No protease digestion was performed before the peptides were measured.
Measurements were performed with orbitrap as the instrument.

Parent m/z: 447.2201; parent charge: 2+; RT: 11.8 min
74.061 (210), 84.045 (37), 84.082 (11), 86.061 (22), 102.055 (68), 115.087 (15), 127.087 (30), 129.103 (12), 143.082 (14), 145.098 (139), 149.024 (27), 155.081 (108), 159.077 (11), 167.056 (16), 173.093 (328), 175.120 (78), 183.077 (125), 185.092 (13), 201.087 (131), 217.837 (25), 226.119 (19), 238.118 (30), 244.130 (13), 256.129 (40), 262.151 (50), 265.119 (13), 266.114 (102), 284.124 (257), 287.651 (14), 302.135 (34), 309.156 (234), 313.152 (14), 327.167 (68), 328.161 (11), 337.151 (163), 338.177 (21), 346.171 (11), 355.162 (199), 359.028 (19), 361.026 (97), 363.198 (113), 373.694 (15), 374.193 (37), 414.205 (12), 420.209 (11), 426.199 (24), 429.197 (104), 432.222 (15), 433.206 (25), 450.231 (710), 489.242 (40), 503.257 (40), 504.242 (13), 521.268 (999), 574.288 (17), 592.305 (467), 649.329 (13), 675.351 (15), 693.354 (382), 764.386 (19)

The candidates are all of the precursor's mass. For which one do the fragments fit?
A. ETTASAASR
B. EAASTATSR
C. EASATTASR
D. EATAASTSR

Which one? D, EATAASTSR. Matched b and y ions by option: 3 for A, 6 for B, 5 for C and 10 for D.

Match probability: 0.99
Peaks accounted for:
* 521.268 = y5+
* 450.231 = y4+
* 592.305 = y6+
* 693.354 = y7+
* 173.093 = a2+
* 284.124 = b3-H2O+
* 74.061 = immonium T
* 355.162 = b4-H2O+
* 201.087 = b2+
* 183.077 = b2-H2O+
* 363.198 = y3+
* 175.120 = y1+
* 102.055 = a1+
* 262.151 = y2+
* 503.257 = y5-H2O+
* 84.045 = immonium E-H2O
* 302.135 = b3+
* 433.206 = y4-NH3+
* 426.199 = b5-H2O+
* 338.177 = y7-H2O++
* 764.386 = y8+
* 226.119 = internal-ATA-H2O
* 373.694 = y8-H2O++
* 432.222 = y4-H2O+
* 115.087 = internal-AA-CO
* 287.651 = y6-H2O++
* 143.082 = internal-AA
* 504.242 = y5-NH3+
* 244.130 = internal-ATA
* 159.077 = internal-AS
* 346.171 = y3-NH3+